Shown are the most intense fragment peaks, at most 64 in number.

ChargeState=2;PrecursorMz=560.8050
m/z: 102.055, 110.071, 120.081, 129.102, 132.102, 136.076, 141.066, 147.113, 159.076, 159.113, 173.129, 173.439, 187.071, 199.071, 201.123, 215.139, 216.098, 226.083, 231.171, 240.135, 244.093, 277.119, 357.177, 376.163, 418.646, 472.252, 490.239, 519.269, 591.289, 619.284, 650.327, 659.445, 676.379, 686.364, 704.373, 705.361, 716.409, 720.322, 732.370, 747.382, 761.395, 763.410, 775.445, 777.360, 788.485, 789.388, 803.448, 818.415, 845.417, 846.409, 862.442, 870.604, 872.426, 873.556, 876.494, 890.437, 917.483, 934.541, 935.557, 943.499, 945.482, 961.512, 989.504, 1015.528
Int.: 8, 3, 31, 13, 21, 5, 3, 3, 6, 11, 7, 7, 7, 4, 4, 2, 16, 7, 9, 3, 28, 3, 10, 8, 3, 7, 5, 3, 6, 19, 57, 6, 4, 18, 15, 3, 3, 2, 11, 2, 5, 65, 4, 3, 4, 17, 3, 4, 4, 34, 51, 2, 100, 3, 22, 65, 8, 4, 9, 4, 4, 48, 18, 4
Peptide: GEFREIGTVI
Match confidence: very high, 99%
Alternatives: none in contention
Mods: none
Chemical formula: C50H81N13O16
Calculated mass: 1119.5924 Da
Bond coverage: 7 of 9
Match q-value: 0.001
Protein: Atlastin-2 (ATL2, Q8NHH9)
Taxon: Homo sapiens
Measured neutral mass: 1119.595 Da
Explained peaks:
102.055 → immonium E
120.081 → immonium F
132.102 → y1
159.076 → a2
187.071 → b2
231.171 → y2
490.239 → b4
591.289 → a5
619.284 → b5
704.373 → a6
732.370 → b6
761.395 → a7
789.388 → b7
862.442 → a8
872.426 → b8-H2O
890.437 → b8
934.541 → y8
961.512 → a9
989.504 → b9

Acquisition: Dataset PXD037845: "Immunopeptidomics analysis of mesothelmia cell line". The material is from Homo sapiens. Prep note: protease digestion skipped. Spectra were acquired on Orbitrap Fusion.